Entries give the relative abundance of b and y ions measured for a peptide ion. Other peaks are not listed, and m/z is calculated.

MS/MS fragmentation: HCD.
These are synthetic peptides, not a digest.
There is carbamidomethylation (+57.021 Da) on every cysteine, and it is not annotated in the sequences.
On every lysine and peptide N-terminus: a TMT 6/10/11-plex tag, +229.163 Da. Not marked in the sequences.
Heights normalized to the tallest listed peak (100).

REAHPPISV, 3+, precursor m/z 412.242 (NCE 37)
118.086 8 y1+
205.118 9 y2+
258.161 2 b2++
293.679 4 b3++
362.209 100 b4++
386.271 1 b1+
410.735 33 b5++
459.261 9 b6++
512.308 1 y5+
515.314 1 b2+
515.803 2 b7++
586.351 4 b3+
723.410 10 b4+

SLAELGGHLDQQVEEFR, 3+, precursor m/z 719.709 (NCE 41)
175.119 46 y1+
317.202 23 b1+
322.187 38 y2+
430.286 32 b2+
451.230 15 y3+
497.780 17 b8++
501.323 38 b3+
554.322 5 b9++
580.273 15 y4+
611.835 20 b10++
630.366 93 b4+
675.864 7 b11++
679.341 15 y5+
739.894 3 b12++
743.450 30 b5+
800.472 48 b6+
807.400 11 y6+
857.493 100 b7+
935.458 33 y7+
994.552 5 b8+
1050.485 40 y8+
1163.569 25 y9+
1414.671 4 y12+

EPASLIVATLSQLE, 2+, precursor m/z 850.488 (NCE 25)
148.060 16 y1+
261.145 37 y2+
359.213 13 b1+
389.203 11 y3+
476.235 24 y4+
727.419 16 b5+
761.404 13 y7+
840.503 100 b6+
939.571 61 b7+
1010.608 45 b8+
1111.656 26 b9+
1224.740 13 b10+
1311.772 16 b11+

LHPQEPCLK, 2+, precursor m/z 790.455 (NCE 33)
343.254 58 b1+
373.725 5 y4++
376.276 26 y1+
480.313 100 b2+
489.360 8 y2+
550.802 19 y7++
619.332 20 y8++
649.390 5 y3+
705.424 9 b4+
746.443 91 y4+
834.467 21 b5+
875.486 16 y5+
1003.544 12 y6+
1100.597 97 y7+
1237.656 6 y8+

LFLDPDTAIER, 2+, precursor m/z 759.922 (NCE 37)
175.119 33 y1+
304.162 3 y2+
343.254 34 b1+
417.246 2 y3+
488.283 3 y4+
490.323 22 b2+
589.330 56 y5+
603.407 11 b3+
704.357 1 y6+
718.434 80 b4+
801.410 100 y7+
916.437 3 y8+
930.513 12 b6+
1029.521 3 y9+
1031.561 3 b7+
1102.598 5 b8+
1176.589 7 y10+
1215.682 1 b9+
1344.725 2 b10+

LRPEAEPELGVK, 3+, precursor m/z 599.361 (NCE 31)
238.176 1 y2++
250.181 5 b2++
323.228 4 y4++
343.254 2 b1+
363.229 17 b4++
376.276 45 y1+
398.748 7 b5++
436.276 28 y6++
463.269 100 b6++
475.344 19 y2+
499.355 4 b2+
511.795 14 b7++
532.366 89 y3+
576.317 83 b8++
632.859 40 b9++
645.450 45 y4+
661.369 26 b10++
710.904 10 b11++
725.451 2 b4+
727.414 2 y11++
774.492 11 y5+
796.488 3 b5+
871.545 51 y6+
925.530 26 b6+
1000.588 2 y7+
1071.625 3 y8+
1151.626 14 b8+
1264.710 2 b9+
1297.720 2 y10+
1321.731 3 b10+
1420.800 2 b11+

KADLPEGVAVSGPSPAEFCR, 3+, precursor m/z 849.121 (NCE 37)
175.119 5 y1+
294.218 2 b1++
329.736 1 b2++
335.150 2 y2+
387.250 100 b3++
390.179 6 y6++
443.792 23 b4++
482.218 13 y3+
492.318 8 b5++
556.839 23 b6++
585.350 88 b7++
587.428 4 b1+
611.261 4 y4+
634.884 55 b8++
658.465 2 b2+
670.403 49 b9++
682.298 3 y5+
719.937 6 b10++
763.453 2 b11++
773.492 27 b3+
779.350 18 y6+
866.383 6 y7+
886.576 13 b4+
963.435 14 y8+
1020.457 20 y9+
1107.489 34 y10+
1112.672 3 b6+
1169.693 5 b7+
1206.557 11 y11+
1268.761 3 b8+
1277.594 10 y12+
1339.799 3 b9+
1376.663 1 y13+
1433.684 3 y14+
1659.780 1 y16+

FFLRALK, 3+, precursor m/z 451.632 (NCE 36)
245.184 3 y2++
358.753 6 y4++
376.276 100 y1+
377.239 43 b1+
397.250 43 b4++
415.295 6 y5++
432.768 8 b5++
488.829 22 y6++
489.360 60 y2+
524.307 99 b2+
560.397 80 y3+
637.391 37 b3+
716.498 1 y4+
793.492 1 b4+
976.651 2 y6+
977.613 2 b6+

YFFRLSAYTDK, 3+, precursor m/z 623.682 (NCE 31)
376.276 100 y1+
378.210 6 y4++
393.234 18 b1+
413.729 5 y5++
422.239 36 b4++
478.781 6 b5++
491.303 49 y2+
513.787 13 y7++
522.297 19 b6++
540.302 34 b2+
557.816 13 b7++
592.350 71 y3+
639.348 12 b8++
665.372 6 y9++
687.370 11 b3+
689.871 10 b9++
738.906 33 y10++
747.385 85 b10++
755.414 40 y4+
826.451 38 y5+
913.483 13 y6+
1026.567 15 y7+

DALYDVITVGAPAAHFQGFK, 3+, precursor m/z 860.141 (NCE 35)
345.197 13 b1+
376.276 46 y1+
416.234 13 b2+
496.779 18 y6++
523.344 9 y2+
529.318 34 b3+
532.298 6 y7++
580.366 46 y3+
616.343 35 y9++
692.382 20 b4+
708.424 47 y4+
807.409 100 b5+
855.493 68 y5+
906.477 80 b6+
992.552 31 y6+
1019.561 44 b7+
1063.589 16 y7+
1120.609 22 b8+
1134.626 7 y8+
1231.678 38 y9+
1276.699 17 b10+
1347.736 18 b11+
1359.737 12 y11+

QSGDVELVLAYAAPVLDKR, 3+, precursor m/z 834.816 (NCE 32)
175.119 12 y1+
266.692 100 y2++
324.206 2 y3++
358.229 12 b1+
445.261 4 b2+
478.808 29 y6++
502.282 2 b3+
514.327 18 y7++
532.377 18 y2+
549.845 9 y8++
617.309 22 b4+
631.377 17 y9++
647.404 3 y3+
666.896 15 y10++
716.378 10 b5+
723.438 18 y11++
760.488 3 y4+
772.972 6 y12++
845.420 41 b6+
894.035 4 y14++
943.569 14 y15++
956.609 75 y6+
958.504 46 b7+
1027.646 32 y7+
1029.594 5 y17++
1057.573 38 b8+
1073.109 16 y18++
1098.683 32 y8+
1164.664 9 b18++
1170.657 13 b9+
1241.694 15 b10+
1261.747 31 y9+
1332.784 22 y10+
1404.757 4 b11+
1445.868 10 y11+
1475.794 7 b12+
1544.936 3 y12+
1546.831 9 b13+
1971.064 4 b17+